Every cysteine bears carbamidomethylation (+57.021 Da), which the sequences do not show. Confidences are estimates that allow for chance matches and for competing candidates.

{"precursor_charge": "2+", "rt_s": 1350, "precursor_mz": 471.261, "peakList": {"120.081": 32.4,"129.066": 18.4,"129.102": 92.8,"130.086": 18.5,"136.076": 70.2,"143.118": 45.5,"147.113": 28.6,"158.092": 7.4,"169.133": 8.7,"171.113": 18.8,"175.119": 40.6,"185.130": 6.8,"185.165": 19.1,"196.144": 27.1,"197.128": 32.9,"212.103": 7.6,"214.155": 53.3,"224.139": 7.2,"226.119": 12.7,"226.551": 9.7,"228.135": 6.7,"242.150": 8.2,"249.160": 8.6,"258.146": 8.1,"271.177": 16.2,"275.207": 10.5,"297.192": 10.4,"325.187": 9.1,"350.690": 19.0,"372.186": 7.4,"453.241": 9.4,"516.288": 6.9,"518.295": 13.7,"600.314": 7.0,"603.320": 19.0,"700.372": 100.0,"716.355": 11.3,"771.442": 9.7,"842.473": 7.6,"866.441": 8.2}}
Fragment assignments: 158.092 = y1-NH3, 175.119 = y1, 214.155 = a2, 224.139 = b2-H2O, 242.150 = b2, 271.177 = y2-NH3, 350.690 = y6++, 516.288 = y4, 603.320 = y5, 700.372 = y6
Top hit: QIPSNNLR
Est. probability: 99%
PTMs: none | Molecular formula: C39H68N14O13 | Monoisotopic mass: 940.5090 Da | Cleavages seen: 4 of 7 | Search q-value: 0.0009 | Protein: Alkaline phosphatase (Ferpe_2003, H9UEV8) | Residues: 358-365 | Neutral mass: 940.507 Da | Stretches of unproven order: Q1-I2, N5-L7

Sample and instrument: The sample was sourced from Fervidobacterium pennivorans DSM 9078. The sample: strain: DSM 9078; genome: CP003260. Enzyme used for proteolysis: trypsin. MS used: Orbitrap Exploris 480.